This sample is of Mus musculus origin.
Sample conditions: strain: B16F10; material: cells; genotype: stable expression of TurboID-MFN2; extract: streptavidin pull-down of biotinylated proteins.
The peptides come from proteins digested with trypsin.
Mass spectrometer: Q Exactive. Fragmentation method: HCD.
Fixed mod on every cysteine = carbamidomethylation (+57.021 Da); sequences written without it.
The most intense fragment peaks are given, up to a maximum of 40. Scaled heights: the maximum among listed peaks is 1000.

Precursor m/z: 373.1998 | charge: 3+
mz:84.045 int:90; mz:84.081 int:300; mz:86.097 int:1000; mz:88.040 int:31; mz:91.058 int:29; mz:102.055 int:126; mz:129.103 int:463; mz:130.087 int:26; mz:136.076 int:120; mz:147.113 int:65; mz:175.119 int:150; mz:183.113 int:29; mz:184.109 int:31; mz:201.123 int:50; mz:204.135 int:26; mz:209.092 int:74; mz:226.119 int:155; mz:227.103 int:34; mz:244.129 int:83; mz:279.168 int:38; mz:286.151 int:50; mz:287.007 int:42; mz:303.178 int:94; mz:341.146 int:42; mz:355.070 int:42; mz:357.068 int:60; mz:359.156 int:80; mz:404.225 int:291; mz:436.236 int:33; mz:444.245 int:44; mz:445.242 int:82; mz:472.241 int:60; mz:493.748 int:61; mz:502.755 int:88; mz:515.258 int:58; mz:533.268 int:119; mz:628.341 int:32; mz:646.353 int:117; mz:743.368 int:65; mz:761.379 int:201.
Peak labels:
- imm. E-H2O, 84.045
- imm. K-NH3, 84.081
- imm. L/I, 86.097
- imm. D, 88.040
- imm. E, 102.055
- y1, 175.119
- a2, 201.123
- internal DK, 244.129
- y2-NH3, 286.151
- y2, 303.178
- internal DKD, 359.156
- y3, 404.225
- y7-H2O^2+, 436.236
- a4, 444.245
- y7^2+, 445.242
- b4, 472.241
- y8-H2O^2+, 493.748
- y8^2+, 502.755
- y4-H2O, 515.258
- y4, 533.268
- y5-H2O, 628.341
- y5, 646.353
- y6-H2O, 743.368
- y6, 761.379
Sequence: LDKDLETQR
Reliability: secure
Alternative assignments: none
Elemental formula: C46H80N14O18 | Mass error: +0.1 ppm | Intensity explained: 72% | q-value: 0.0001 | Protein's organism: Mus musculus | Observed mass: 1116.578 Da